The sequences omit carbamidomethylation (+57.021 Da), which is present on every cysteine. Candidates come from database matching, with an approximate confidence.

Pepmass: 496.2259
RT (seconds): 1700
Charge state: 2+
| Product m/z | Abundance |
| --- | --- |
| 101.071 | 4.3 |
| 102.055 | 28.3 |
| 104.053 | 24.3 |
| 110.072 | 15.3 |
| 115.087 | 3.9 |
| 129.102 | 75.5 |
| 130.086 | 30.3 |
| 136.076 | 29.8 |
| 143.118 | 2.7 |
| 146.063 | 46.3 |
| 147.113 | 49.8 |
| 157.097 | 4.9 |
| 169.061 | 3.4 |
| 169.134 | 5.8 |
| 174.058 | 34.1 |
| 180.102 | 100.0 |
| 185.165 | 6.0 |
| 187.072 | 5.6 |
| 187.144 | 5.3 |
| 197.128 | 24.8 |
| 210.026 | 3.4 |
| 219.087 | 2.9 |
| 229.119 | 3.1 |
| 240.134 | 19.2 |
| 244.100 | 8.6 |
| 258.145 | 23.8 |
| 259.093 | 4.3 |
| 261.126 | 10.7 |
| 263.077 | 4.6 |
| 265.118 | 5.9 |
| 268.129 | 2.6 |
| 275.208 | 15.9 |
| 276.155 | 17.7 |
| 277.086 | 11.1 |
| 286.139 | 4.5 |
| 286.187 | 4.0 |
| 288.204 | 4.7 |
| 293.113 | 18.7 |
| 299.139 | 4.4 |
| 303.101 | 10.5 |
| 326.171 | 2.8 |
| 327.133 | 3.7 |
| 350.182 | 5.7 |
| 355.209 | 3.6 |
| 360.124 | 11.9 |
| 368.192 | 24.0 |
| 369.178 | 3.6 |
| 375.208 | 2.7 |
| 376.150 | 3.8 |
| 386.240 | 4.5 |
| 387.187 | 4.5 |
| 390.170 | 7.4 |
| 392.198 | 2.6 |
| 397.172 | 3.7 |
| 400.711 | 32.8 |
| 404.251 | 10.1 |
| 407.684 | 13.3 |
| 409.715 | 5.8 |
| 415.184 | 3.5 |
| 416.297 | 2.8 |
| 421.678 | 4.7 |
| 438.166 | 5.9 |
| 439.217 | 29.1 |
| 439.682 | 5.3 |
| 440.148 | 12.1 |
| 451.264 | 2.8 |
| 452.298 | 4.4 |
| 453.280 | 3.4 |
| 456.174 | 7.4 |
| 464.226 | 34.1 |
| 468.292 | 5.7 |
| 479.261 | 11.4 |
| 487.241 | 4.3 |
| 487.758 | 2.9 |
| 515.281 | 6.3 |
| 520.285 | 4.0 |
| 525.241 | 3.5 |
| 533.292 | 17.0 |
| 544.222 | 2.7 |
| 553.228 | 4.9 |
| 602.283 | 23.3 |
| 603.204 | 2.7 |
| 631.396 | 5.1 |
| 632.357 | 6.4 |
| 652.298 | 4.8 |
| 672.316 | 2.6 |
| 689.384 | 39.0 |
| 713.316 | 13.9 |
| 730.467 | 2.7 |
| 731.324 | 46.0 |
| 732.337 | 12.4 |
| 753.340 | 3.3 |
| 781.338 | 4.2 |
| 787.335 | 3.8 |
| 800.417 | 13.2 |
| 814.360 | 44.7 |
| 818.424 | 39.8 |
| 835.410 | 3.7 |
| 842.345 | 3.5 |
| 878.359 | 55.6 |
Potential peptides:
* IM(+15.99)EYYEK - very strong
Theoretical neutral mass: 990.4368 Da
Ions assigned: 147.113 is y1; 276.155 is y2; 439.217 is y3; 602.283 is y4; 731.324 is y5; 878.359 is y6; 439.682 is y6++; 261.126 is b2; 390.170 is b3; 553.228 is b4; 129.102 is y1-H2O; 130.086 is y1-NH3; 258.145 is y2-H2O; 713.316 is y5-H2O; 814.360 is y6-CH4SO; 407.684 is y6-CH4SO++; 197.128 is b2-CH4SO; 326.171 is b3-CH4SO; 652.298 is b5-CH4SO; 781.338 is b6-CH4SO; 525.241 is a4; 464.226 is parent-CH4SO++; 438.166 is internal EYY-H2O; 440.148 is internal M(+15.99)EY; 456.174 is internal EYY; 102.055 is imm E; 104.053 is imm M; 136.076 is imm Y

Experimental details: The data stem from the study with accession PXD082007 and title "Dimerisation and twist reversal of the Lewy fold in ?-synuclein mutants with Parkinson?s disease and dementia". Taxon: Homo sapiens. Proteins were digested with trypsin. MS2 fragmentation method: HCD.